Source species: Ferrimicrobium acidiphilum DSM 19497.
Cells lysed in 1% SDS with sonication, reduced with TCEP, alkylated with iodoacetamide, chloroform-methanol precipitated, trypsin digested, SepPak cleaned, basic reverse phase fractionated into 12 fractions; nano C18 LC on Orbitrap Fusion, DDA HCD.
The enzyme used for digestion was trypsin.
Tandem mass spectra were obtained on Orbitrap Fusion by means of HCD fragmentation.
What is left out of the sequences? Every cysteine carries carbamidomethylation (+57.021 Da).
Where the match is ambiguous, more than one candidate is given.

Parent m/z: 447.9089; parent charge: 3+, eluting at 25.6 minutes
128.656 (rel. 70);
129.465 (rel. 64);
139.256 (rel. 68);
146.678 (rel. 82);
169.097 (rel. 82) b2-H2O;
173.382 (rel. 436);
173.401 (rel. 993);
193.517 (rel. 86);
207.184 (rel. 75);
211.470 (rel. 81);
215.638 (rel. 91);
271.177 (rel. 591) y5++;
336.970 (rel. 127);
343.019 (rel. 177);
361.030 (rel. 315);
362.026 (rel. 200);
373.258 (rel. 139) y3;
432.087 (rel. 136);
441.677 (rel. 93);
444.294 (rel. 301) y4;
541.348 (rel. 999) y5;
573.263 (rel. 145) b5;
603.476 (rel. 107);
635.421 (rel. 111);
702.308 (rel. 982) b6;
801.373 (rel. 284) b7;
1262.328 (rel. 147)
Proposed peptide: SVRN(+0.98)DEVPAVVR (85%)
Modified residues: deamidation on N4
Molecular formula: C56H96N18O20
Error: +0.0 ppm
Share of listed intensity explained: 50%
Cleavages seen: 5 of 11
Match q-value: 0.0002
Observed mass: 1340.705 Da
Residues the ladder does not order: S1-D5, V10-R12